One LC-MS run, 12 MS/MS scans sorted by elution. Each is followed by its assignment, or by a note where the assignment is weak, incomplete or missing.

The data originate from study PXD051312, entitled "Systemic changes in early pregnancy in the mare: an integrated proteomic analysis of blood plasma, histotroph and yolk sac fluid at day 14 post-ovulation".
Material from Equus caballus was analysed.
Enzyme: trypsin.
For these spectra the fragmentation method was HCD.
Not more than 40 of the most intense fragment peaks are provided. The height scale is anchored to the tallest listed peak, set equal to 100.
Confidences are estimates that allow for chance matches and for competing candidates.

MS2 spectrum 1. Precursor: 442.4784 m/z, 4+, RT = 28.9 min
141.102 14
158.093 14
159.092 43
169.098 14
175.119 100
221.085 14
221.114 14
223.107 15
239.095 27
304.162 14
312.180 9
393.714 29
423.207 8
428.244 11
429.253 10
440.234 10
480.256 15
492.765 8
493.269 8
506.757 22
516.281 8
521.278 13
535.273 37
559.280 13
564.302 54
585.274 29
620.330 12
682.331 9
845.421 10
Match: LARDREAAEGLGSHER
Reliability: strong, 90%
Mass error: +1.4 ppm
Matched intensity: 43%
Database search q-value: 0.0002
Protein's organism: Equus caballus
Residues the ladder does not order: L1-E9
Marked peaks: 158.093 is y1-NH3, 175.119 is y1, 221.114 is y3++, 304.162 is y2, 423.207 is y3-H2O, 506.757 is b9++, 535.273 is b10++, 585.274 is y5, 620.330 is b12++

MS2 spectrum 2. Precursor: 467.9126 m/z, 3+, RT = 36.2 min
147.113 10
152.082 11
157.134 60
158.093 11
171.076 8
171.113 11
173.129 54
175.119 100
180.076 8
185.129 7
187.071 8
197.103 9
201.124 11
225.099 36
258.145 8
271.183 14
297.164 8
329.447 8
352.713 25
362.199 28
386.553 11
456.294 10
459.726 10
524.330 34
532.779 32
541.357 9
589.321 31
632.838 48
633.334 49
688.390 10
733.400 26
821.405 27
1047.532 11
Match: HSLGSSEYPLRR
Reliability: very strong, 99%
Mass error: -0.1 ppm
Matched intensity: 60%
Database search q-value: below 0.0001
Protein's organism: Equus caballus
Residues the ladder does not order: G4-E7, P9-R11
Marked peaks: 158.093 is y1-NH3, 171.113 is LG internal, 173.129 is SL-CO internal, 175.119 is y1, 197.103 is a2, 201.124 is SL internal, 225.099 is b2, 258.145 is SLG internal, 271.183 is y4++, 352.713 is y5++, 524.330 is y4-NH3, 532.779 is y9++, 541.357 is y4, 589.321 is y10++, 632.838 is y11++, 1047.532 is y9-NH3

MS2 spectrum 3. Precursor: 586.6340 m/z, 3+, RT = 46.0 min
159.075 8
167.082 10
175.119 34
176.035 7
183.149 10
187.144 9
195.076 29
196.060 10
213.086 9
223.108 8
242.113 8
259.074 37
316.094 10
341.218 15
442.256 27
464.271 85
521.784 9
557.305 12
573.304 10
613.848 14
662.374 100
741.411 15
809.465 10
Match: EM[Oxidation]GTPLADTPTRPVTR
Reliability: strong, 90%
Mass error: +1.4 ppm
Matched intensity: 71%
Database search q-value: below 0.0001
Protein's organism: Equus caballus
Residues the ladder does not order: E1-M2, G3-T4, T9-T15
Marked peaks: 159.075 is GT internal, 175.119 is y1, 213.086 is b2-CH4SO, 259.074 is b2-H2O, 316.094 is b3-H2O, 464.271 is y8++, 521.784 is y9++, 557.305 is y10++, 613.848 is y11++, 662.374 is y12++, 741.411 is y14++, 809.465 is y7-NH3

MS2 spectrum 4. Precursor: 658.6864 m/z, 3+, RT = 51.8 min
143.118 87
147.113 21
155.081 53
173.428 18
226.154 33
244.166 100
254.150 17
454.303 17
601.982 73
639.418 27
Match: GIPGVEDKESWHGKPLPK
Reliability: weak, 60%
Marked peaks: 143.118 is a2, 147.113 is y1, 155.081 is PG internal, 226.154 is y2-H2O, 244.166 is y2, 254.150 is PGV internal, 454.303 is y4, 601.982 is y16+++, 639.418 is y6

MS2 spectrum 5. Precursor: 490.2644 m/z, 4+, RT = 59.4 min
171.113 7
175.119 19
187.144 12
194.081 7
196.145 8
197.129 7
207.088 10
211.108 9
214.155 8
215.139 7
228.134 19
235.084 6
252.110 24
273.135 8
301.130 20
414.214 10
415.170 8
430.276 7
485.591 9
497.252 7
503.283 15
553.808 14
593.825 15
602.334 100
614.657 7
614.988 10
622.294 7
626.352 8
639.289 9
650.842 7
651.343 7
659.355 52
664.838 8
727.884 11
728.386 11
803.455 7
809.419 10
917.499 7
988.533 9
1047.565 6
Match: VQIYHNPTANSFRVVGR
Reliability: very strong, 99%
Mass error: +0.1 ppm
Matched intensity: 75%
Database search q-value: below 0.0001
Protein's organism: Equus caballus
Residues the ladder does not order: V1-Q2, A9-R13, V14-G16
Marked peaks: 175.119 is y1, 211.108 is b2-NH3, 228.134 is b2, 252.110 is HN internal, 273.135 is YH-CO internal, 301.130 is YH internal, 414.214 is IYH internal, 415.170 is YHN internal, 430.276 is y4, 485.591 is y13+++, 503.283 is y9++, 553.808 is y10++, 593.825 is y11-NH3++, 602.334 is y11++, 650.842 is y12-NH3++, 651.343 is y12-NH3++ isotope, 659.355 is y12++, 727.884 is y13++, 728.386 is y13++ isotope, 803.455 is y7-NH3, 809.419 is y14++, 917.499 is y8-NH3, 988.533 is y9-NH3

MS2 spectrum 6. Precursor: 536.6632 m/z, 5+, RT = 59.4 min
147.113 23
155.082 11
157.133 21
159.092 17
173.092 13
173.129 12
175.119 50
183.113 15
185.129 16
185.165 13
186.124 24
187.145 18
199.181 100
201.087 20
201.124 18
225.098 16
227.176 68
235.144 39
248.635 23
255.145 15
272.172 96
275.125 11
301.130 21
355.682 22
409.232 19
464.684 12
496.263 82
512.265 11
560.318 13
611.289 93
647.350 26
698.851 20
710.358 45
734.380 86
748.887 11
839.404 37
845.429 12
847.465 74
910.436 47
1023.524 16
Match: VYHHDM[Oxidation]ETESGKLLLAEVDSHPR
Reliability: strong, 90%
Mass error: +1.4 ppm
Matched intensity: 71%
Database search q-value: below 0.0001
Protein's organism: Equus caballus
Residues the ladder does not order: V1-E7, T8-L14
Marked peaks: 157.133 is LA-CO internal, 173.092 is AE-CO internal, 175.119 is y1, 185.129 is LA internal, 186.124 is GK internal, 199.181 is LL-CO internal, 201.087 is AE internal, 225.098 is SH internal, 227.176 is LL internal, 235.144 is a2, 248.635 is y4++, 255.145 is y2-NH3, 272.172 is y2, 275.125 is HH internal, 301.130 is YH internal, 355.682 is y6++, 409.232 is y3, 464.684 is b7++, 496.263 is y4, 512.265 is y9++, 611.289 is y5, 710.358 is y6, 839.404 is y7, 910.436 is y8, 1023.524 is y9

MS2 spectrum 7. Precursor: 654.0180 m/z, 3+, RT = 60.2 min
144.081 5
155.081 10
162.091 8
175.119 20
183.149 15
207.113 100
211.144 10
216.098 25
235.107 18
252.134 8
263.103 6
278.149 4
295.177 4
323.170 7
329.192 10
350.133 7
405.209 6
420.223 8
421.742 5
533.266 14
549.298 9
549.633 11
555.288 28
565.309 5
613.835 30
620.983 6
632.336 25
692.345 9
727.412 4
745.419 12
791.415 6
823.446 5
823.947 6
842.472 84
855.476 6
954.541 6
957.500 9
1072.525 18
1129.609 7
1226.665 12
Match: SQVPPGPAPPLQVHPEGPR
Reliability: very strong, 99%
Mass error: -0.2 ppm
Matched intensity: 36%
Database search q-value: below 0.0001
Residues the ladder does not order: S1-Q2, P4-A8, P10-Q12, P15-E16, G17-P18
Marked peaks: 175.119 is y1, 216.098 is b2, 252.134 is PPG internal, 278.149 is y5++, 323.170 is PGPA internal, 329.192 is y3, 420.223 is PPGPA internal, 549.298 is y16+++, 549.633 is y16+++ isotope, 555.288 is y5, 565.309 is y10++, 613.835 is y11++, 692.345 is y6, 791.415 is y7, 823.446 is y16++, 823.947 is y16++ isotope, 1129.609 is y10, 1226.665 is y11

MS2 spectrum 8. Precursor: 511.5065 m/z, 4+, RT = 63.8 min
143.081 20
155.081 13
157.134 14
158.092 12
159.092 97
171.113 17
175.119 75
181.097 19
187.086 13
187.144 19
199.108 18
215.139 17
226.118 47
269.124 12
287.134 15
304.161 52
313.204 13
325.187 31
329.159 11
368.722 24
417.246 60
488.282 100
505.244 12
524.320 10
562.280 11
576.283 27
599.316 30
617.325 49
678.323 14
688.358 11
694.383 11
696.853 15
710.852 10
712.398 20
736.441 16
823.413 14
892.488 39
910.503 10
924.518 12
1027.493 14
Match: AAWSKVGGHAGEFGAEALER
Reliability: strong, 90%
Mass error: -0.0 ppm
Matched intensity: 56%
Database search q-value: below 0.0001
Residues the ladder does not order: S4-E12, F13-G14
Marked peaks: 143.081 is b2, 158.092 is y1-NH3, 159.092 is immonium W, 175.119 is y1, 287.134 is y2-NH3, 304.161 is y2, 329.159 is b3, 417.246 is y3, 488.282 is y4, 576.283 is b12++, 599.316 is y5-H2O, 617.325 is y5, 678.323 is b14++, 688.358 is y6

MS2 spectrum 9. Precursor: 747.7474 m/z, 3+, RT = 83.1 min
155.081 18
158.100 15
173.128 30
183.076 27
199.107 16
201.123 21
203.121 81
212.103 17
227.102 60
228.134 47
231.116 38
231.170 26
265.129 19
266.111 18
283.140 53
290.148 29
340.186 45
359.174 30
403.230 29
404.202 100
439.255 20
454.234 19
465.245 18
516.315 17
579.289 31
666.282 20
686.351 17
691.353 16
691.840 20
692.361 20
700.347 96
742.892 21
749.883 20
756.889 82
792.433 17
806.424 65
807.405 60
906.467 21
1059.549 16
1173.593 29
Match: MVQSKKDIENPEIVVQATVL
Reliability: strong, 90%
Mass error: +5.2 ppm
Matched intensity: 41%
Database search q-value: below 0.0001
Protein's organism: Equus caballus
Residues the ladder does not order: M1-V2, S4-E9, P11-E12, V15-T18, V19-L20
Marked peaks: 203.121 is a2, 231.116 is b2, 231.170 is y2, 340.186 is PEI internal, 359.174 is b3, 439.255 is PEIV internal, 691.840 is b12-NH3++, 700.347 is b12++, 756.889 is b13++, 806.424 is b14++, 1059.549 is b9, 1173.593 is b10

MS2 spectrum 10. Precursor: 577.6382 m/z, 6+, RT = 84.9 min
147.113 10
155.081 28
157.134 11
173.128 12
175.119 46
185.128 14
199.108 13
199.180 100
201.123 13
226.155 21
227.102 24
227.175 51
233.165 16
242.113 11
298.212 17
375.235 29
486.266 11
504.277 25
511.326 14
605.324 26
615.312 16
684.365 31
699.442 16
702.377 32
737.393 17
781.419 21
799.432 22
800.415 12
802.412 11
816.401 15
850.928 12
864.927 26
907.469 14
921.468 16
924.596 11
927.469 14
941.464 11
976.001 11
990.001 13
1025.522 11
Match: LLAAPGSVELRGSHEFFREIHVSEPPTETVR
Reliability: strong, 90%
Mass error: -1.3 ppm
Matched intensity: 67%
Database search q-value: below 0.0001
Protein's organism: Equus caballus
Residues the ladder does not order: A4-I20, H21-E24, T29-V30
Marked peaks: 155.081 is PG internal, 157.134 is LA-CO internal, 173.128 is TV-CO internal, 175.119 is y1, 185.128 is LA internal, 199.108 is PT internal, 199.180 is a2, 201.123 is TV internal, 227.102 is EP internal, 227.175 is b2, 242.113 is PGS internal, 298.212 is b3, 375.235 is y3, 486.266 is y4-H2O, 504.277 is y4, 605.324 is y5, 684.365 is y6-H2O, 702.377 is y6, 737.393 is b20+++, 781.419 is y7-H2O, 799.432 is y7

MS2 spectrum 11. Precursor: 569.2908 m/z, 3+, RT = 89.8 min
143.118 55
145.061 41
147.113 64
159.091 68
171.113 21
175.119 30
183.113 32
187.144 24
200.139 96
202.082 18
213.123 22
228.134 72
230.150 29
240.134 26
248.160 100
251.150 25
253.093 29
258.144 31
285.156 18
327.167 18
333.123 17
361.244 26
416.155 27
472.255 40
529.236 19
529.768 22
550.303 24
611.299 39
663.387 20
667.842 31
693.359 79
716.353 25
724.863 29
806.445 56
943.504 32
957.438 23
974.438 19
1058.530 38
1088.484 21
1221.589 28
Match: SGLNLYDHLSNMLTK
Reliability: very strong, 99%
Mass error: +0.0 ppm
Matched intensity: 79%
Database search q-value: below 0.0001
Protein's organism: Equus caballus
Residues the ladder does not order: S1-G2, S10-M12
Marked peaks: 143.118 is GL-CO internal, 145.061 is b2, 147.113 is y1, 171.113 is GL internal, 200.139 is LN-CO internal, 202.082 is SN internal, 228.134 is LN internal, 230.150 is a3, 240.134 is b3-H2O, 248.160 is y2, 251.150 is HL internal, 253.093 is DH internal, 258.144 is b3, 285.156 is GLN internal, 333.123 is SNM internal, 361.244 is y3, 416.155 is YDH internal, 472.255 is y8++, 529.236 is LYDH internal, 529.768 is y9++, 611.299 is y10++, 667.842 is y11++, 693.359 is y6, 716.353 is y12-NH3++, 724.863 is y12++, 806.445 is y7, 943.504 is y8, 1058.530 is y9, 1221.589 is y10

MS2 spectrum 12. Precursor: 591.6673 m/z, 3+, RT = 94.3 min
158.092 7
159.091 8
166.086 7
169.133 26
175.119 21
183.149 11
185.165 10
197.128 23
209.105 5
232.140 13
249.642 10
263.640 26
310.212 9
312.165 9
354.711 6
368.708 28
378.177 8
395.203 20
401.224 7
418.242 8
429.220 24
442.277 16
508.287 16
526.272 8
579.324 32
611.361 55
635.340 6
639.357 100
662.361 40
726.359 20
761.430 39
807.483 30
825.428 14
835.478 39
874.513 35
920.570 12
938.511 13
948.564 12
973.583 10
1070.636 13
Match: NTLNPVWQAFKISVR
Reliability: weak, 60%
Marked peaks: 158.092 is y1-NH3, 159.091 is immonium W, 175.119 is y1, 639.357 is b6, 825.428 is b7, 948.564 is y8